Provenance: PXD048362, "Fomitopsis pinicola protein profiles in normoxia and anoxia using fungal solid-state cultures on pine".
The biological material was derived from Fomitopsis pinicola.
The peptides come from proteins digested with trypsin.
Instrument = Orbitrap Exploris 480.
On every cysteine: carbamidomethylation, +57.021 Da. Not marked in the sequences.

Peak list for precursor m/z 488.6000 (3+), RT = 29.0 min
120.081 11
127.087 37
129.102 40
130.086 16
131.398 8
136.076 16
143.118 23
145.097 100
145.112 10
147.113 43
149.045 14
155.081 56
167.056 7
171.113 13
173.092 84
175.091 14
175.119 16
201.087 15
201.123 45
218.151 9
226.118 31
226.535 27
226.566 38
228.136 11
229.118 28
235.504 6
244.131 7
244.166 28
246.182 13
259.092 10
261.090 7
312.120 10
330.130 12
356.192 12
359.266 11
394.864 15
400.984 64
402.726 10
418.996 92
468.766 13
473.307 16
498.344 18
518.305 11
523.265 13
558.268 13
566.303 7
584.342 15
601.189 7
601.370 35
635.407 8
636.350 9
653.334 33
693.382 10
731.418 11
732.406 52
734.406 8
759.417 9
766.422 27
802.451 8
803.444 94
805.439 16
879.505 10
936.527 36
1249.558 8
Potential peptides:
#1 VEEAVGIISHGQPK [99%]
Mods: none | Mass error: +0.1 ppm | Explained intensity: 22% | Bonds covered: 9 of 13 | Protein match: Cobalamin-independent methionine synthase MetE C-terminal/archaeal domain-containing protein (FOMPIDRAFT_1022060, S8EFN1) | Neutral mass: 1462.778 Da
Peak assignments:
129.102  y1-H2O
130.086  y1-NH3
147.113  y1
201.123  a2
229.118  b2
244.166  y2
468.766  y9++
518.305  y10++
566.303  y5
653.334  y6
766.422  y7
879.505  y8
936.527  y9
Probably mixed in: ATAMQNLVK (2+, m/z 488.27): b2 173.092, b3 244.131, y2 246.182, y3 359.266, y4 473.307, y5 601.370, y6 732.406, y7 803.444